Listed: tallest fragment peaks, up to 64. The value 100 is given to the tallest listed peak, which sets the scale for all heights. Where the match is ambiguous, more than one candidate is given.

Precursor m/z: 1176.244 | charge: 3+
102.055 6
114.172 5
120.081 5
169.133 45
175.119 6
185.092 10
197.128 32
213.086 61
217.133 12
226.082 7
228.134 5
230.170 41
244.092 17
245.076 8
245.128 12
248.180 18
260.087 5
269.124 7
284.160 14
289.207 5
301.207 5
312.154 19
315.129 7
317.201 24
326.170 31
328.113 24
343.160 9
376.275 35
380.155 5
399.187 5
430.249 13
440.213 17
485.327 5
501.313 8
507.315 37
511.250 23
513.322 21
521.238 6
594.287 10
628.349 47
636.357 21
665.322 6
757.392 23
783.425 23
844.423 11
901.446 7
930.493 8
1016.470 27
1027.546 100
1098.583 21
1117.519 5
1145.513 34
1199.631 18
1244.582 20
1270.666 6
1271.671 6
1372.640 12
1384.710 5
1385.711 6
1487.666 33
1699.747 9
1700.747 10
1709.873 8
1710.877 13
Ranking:
* [TMT6plex]-SPVDESGDEVQDPDVP[Oxidation]VENATAPFFEMK[TMT6plex] picked at isotope +3 (0.55)
* [TMT6plex]-SPVDESGDEVQDP[Oxidation]DVPVENATAPFFEMK[TMT6plex] picked at isotope +3 (0.35)
The peaks do not settle the modification site.
Peak labels for the first candidate: imm(E) (102.055), imm(F) (120.081), int PV-CO (169.133), int DP-CO (185.092), int PV (197.128), int DP (213.086), int PF-CO (217.133), int VQ (228.134), cleaved tag (230.170), int QD (244.092), int DE (245.076), int PF (245.128), int SGD (260.087), a1 (289.207), int PVD (312.154), int ENA (315.129), b1 (317.201), int DPD (328.113), int VQD (343.160), y1 (376.275), int VQDP (440.213), a3 (485.327), y2 (507.315), b3 (513.322), int PFFE (521.238), b4 (628.349), y3 (636.357), b5 (757.392), y4 (783.425), b6 (844.423), b7 (901.446), y5 (930.493), b8 (1016.470), y6 (1027.546), y7 (1098.583), a9 (1117.519), b9 (1145.513), y8 (1199.631), b10 (1244.582), y9 (1270.666), y9 isotope (1271.671), b11 (1372.640), y10 (1384.710), y10 isotope (1385.711), b12 (1487.666), b14 (1699.747), b14 isotope (1700.747)

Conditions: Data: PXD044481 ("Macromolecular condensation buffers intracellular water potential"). Taxonomy: Mus musculus. The sample: material: primary lung fibroblasts; tmt channels: control, hypoosmotic, hyperosmotic, low temperature, high temperature (duplicates) mixed in one run. Digestion was done with trypsin. Run on Q Exactive, fragmented with HCD.